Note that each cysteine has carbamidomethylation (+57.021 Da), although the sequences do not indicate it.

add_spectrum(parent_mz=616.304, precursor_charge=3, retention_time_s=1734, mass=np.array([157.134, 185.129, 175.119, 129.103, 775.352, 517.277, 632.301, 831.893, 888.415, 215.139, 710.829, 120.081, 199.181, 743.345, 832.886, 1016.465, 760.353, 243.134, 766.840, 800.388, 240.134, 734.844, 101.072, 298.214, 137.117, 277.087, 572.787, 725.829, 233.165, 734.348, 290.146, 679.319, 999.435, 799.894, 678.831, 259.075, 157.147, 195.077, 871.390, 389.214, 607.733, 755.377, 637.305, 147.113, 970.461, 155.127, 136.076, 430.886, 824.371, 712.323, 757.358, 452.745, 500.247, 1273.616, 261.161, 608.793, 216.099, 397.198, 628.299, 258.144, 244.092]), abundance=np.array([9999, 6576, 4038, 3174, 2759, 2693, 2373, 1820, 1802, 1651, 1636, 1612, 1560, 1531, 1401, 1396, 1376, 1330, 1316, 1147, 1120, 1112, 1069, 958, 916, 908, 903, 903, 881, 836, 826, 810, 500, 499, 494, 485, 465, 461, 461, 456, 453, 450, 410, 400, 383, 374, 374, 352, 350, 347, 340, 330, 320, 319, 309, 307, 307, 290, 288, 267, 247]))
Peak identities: y1 at 175.119; y2 at 290.146; y3 at 389.214; y4 at 517.277; y5 at 632.301; y6 at 760.353; y7 at 888.415; y8 at 1016.465; y9^2 at 572.787; y10 at 1273.616; y10^2 at 637.305; y11^2 at 710.829; y12^2 at 775.352; y13^2 at 831.893; b2 at 185.129; b3 at 298.214; y4-NH3 at 500.247; y6-NH3 at 743.345; y7-NH3 at 871.390; y8-NH3 at 999.435; y10-H2O^2 at 628.299; y11-CH4SO^2 at 678.831; y12-NH3^2 at 766.840; y13-CH4SO^2 at 799.894; a2 at 157.134; int IE-CO at 215.139; int QD-CO at 216.099; int EK-H2O at 240.134; int IE at 243.134; int QD at 244.092; int EK at 258.144; int EM(+15.99)-H2O at 259.075; int EM(+15.99) at 277.087; imm. Q at 101.072
Candidate peptides:
  ALIEM(+15.99)EKQQQDQVDR (confidence 99%)
Share of listed intensity explained: 72%; Bond coverage: 13 of 14; Source protein: Non-POU domain-containing octamer-binding protein (NONO, Q15233); Location: 273-287; Measured neutral mass: 1845.890 Da

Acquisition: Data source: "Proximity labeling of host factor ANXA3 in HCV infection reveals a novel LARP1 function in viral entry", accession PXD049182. Digestion was done with trypsin. Acquisition details: instrument Q Exactive, fragmentation HCD.